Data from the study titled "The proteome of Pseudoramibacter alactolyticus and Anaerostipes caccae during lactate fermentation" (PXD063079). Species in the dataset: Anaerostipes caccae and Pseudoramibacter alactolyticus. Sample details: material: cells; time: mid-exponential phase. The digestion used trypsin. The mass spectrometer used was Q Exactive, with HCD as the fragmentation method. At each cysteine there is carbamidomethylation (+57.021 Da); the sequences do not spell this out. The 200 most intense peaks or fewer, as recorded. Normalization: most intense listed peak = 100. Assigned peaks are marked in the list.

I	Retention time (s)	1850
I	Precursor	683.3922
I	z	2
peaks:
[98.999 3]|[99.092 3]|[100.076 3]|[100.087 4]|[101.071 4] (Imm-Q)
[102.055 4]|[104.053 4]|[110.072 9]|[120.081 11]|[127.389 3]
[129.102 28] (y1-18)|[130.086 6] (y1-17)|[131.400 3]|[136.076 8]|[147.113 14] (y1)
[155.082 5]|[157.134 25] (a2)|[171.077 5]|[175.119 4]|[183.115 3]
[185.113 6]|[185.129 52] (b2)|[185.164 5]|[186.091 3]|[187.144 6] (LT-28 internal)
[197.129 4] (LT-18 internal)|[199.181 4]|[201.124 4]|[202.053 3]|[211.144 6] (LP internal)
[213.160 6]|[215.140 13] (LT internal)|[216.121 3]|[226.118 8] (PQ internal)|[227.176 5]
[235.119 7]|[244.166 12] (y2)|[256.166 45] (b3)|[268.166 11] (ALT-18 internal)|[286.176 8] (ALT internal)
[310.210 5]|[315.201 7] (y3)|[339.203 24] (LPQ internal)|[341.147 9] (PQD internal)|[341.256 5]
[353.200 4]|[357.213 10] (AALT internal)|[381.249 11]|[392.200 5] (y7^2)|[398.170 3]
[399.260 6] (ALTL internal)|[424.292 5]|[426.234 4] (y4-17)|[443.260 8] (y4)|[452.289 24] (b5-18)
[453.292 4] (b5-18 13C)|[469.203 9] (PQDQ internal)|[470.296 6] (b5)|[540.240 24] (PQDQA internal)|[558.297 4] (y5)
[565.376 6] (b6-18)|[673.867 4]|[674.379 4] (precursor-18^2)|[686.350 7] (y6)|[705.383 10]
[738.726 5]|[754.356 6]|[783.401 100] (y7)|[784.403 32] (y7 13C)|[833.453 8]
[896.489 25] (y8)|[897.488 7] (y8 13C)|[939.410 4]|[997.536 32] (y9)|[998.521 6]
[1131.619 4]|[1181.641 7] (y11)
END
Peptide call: IAALTLPQDQAPK 0.99
PTMs: none | Bond coverage: 11 of 12 | Protein match: Redox-sensing transcriptional repressor Rex (rex, B0MCI2) | Residues: 149-161 | Residues whose order the peaks leave open: I1-A2